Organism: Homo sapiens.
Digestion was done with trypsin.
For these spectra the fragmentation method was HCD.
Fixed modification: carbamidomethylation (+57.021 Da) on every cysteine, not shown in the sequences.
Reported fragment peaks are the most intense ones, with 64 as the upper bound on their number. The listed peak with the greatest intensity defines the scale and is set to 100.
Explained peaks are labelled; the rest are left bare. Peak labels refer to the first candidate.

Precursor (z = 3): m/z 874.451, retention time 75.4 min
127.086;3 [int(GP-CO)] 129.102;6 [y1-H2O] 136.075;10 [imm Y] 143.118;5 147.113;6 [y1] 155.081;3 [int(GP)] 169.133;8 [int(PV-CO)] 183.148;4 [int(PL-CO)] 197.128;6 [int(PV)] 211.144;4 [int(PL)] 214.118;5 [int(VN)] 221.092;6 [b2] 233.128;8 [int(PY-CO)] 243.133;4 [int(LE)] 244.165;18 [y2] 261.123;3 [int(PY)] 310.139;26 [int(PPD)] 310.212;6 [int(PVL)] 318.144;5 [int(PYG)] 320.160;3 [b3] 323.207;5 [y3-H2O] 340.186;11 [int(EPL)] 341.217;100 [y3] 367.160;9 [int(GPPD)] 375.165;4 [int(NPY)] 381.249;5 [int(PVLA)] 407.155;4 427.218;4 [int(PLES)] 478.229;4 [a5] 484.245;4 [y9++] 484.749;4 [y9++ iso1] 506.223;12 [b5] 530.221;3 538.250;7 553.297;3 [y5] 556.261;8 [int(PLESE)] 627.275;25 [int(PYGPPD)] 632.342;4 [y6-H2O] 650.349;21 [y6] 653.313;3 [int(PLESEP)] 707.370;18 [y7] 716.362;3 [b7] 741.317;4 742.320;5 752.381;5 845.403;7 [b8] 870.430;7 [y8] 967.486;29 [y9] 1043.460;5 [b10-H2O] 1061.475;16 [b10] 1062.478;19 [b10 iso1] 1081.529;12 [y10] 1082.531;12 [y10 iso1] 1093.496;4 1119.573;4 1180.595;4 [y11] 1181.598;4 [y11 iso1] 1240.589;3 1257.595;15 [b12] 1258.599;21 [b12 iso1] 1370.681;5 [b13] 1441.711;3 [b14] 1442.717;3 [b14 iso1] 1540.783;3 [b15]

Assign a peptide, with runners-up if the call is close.
YGVGEPLESEPVLAVNPYGPPDPPK, probability 0.90

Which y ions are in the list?
y1, y2, y3, y5, y6, y7, y8, y9, y10 and y11.